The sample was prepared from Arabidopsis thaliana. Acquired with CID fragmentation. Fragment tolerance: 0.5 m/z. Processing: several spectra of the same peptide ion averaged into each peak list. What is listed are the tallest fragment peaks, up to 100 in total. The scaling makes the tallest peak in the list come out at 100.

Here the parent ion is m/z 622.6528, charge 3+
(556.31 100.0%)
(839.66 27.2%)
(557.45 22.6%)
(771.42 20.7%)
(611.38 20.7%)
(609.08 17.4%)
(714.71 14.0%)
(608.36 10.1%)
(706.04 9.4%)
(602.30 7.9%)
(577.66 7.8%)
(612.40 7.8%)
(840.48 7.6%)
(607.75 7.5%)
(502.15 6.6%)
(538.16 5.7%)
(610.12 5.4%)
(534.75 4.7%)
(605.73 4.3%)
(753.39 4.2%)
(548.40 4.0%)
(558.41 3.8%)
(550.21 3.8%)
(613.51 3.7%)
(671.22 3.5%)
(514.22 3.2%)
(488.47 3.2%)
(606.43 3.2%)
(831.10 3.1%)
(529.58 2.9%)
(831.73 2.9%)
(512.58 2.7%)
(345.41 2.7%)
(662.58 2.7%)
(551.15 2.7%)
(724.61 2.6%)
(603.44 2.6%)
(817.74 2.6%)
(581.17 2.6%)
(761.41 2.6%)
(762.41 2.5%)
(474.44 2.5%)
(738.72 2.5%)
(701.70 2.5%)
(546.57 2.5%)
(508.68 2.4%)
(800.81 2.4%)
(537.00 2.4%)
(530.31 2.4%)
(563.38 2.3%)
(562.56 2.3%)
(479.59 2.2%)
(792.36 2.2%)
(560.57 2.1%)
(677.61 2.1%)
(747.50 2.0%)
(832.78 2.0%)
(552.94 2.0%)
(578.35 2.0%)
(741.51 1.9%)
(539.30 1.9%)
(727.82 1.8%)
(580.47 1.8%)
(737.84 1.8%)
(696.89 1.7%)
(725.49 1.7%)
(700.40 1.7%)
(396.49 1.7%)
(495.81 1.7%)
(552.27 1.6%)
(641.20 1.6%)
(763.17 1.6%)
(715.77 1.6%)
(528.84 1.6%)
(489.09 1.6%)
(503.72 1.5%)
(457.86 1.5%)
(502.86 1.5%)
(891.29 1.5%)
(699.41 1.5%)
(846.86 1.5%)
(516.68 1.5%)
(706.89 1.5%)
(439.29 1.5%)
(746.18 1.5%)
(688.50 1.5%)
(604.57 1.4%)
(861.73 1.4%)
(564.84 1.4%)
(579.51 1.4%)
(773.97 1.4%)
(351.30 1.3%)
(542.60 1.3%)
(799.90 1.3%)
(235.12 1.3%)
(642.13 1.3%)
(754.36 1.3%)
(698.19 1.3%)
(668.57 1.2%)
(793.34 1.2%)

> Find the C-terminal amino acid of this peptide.
Lysine, K.

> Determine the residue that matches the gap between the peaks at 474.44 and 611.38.
They sit 136.94 apart, and that matches histidine (H) (residue mass 137.06).

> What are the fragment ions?
y4 474.44 | y5 +H 611.38 | y12++ 714.71 | y14++ +HI 839.66 | b6 792.36 | y5 isotope 612.40 | b6 isotope 793.34

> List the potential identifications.
(+28.03)-C(+57.02)HISHEVNHLHEGLK(+28.03) - 99%